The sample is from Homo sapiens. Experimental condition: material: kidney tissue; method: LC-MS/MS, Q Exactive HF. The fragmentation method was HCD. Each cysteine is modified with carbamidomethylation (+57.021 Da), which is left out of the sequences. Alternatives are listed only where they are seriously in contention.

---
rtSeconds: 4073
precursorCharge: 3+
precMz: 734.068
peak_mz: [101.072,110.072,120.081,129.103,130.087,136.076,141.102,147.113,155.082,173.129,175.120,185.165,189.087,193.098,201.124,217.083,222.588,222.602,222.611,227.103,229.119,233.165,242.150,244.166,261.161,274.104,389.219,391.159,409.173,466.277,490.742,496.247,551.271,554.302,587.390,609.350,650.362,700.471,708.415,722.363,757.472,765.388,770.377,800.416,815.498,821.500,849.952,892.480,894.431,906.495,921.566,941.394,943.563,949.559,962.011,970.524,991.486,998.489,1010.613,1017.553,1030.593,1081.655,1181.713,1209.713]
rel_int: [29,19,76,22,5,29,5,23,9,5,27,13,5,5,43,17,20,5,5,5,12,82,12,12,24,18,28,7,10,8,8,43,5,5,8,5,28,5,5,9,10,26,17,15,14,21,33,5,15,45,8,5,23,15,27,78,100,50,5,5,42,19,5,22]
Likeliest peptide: FIQLVRPGVAQPEDTVQFR - confident
Calculated mass: 2199.1800 Da; Cleavages seen: 12 of 18; Protein match: Large ribosomal subunit protein uL23m (MRPL23, Q16540); Protein positions: 25-43; Protein's organism: Homo sapiens; Neutral mass: 2199.182 Da; Order taken from the database: F1-I2, P7-V9, T15-F18
Assigned peaks: 175.120 y1; 650.362 y5; 765.388 y6; 894.431 y7; 991.486 y8; 496.247 y8++; 722.363 y13++; 800.416 y14++; 849.952 y15++; 906.495 y16++; 970.524 y17++; 261.161 b2; 389.219 b3; 757.472 b6; 1010.613 b9; 1081.655 b10; 1209.713 b11; 551.271 y9-H2O++; 962.011 y17-NH3++; 233.165 a2; 1181.713 a11; 155.082 int. PG; 173.129 int. TV-CO; 189.087 int. DT-CO; 201.124 int. TV; 217.083 int. DT; 227.103 int. PE; 242.150 int. IQ; 101.072 imm Q; 120.081 imm F